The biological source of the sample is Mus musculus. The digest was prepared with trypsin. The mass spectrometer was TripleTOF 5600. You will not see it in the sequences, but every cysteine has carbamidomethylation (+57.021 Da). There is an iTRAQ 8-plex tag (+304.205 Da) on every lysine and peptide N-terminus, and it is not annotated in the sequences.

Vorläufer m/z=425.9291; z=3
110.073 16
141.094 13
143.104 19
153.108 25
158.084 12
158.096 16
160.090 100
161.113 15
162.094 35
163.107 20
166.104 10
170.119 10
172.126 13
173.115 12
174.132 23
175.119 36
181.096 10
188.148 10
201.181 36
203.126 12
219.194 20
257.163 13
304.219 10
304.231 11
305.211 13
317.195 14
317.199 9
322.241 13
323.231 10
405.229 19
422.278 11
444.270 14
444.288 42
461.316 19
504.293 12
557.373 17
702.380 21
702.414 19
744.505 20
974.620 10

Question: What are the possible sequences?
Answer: RLPTVMVR
Assignment confidence: 99%

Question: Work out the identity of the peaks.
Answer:
175.119	y(1)
405.229	y(3)
504.293	y(4)
461.316	b(1)
257.163	y(2)-NH3
557.373	b(2)-NH3
305.211	tag ion